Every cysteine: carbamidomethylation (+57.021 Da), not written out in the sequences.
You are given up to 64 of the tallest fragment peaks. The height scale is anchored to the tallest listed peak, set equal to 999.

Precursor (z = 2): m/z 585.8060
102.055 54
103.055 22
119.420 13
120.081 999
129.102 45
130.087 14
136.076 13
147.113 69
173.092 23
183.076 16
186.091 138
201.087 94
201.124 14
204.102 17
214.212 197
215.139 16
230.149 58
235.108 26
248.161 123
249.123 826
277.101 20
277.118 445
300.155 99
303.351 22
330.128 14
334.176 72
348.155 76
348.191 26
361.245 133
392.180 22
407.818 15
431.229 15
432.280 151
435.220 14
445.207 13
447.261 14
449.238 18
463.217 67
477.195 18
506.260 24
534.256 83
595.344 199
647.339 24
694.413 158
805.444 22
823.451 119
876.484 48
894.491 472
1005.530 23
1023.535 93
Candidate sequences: {"FEAEVYALTK": 0.99}
Calculated monoisotopic mass: 1169.5968 Da; Bonds covered: 9 of 9; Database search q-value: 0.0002; Protein: Elongation factor Tu (tuf, B9L7I8); Residues: 310-319; Order taken from the database: none
Fragment matches: 102.055 immonium E, 120.081 immonium F, 129.102 y1-H2O, 130.087 y1-NH3, 136.076 immonium Y, 147.113 y1, 173.092 internal EA-CO, 183.076 internal EA-H2O, 201.087 internal EA, 215.139 internal LT, 230.149 y2-H2O, 235.108 internal YA, 248.161 y2, 249.123 a2, 277.118 b2, 300.155 internal AEV, 330.128 internal EAE, 334.176 internal VYA, 348.155 b3, 348.191 internal YAL, 361.245 y3, 392.180 internal EVY, 432.280 y4, 447.261 internal VYAL, 449.238 internal YALT, 463.217 internal AEVY, 477.195 b4, 595.344 y5, 694.413 y6, 805.444 y7-H2O, 823.451 y7, 876.484 y8-H2O, 894.491 y8, 1005.530 y9-H2O, 1023.535 y9

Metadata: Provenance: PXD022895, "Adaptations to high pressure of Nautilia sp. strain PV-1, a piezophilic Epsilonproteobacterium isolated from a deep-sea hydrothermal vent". Organism(s): Nautilia sp. PV-1. The study examines how hydrostatic pressure affects protein expression in a piezophilic, thermophilic, chemolithoautotrophic deep-sea vent bacterium. Cells were grown in a high-pressure continuous culture at high pressure (20 MPa) and low pressure, and in low-pressure batch culture, and compared by label-free spectral-counting proteomics with two biological and two technical replicates. Conditions of this sample: strain: PV-1; material: cells; genome: NZ_CP026530. Enzymatic digestion was performed using trypsin. The data come from Q Exactive HF.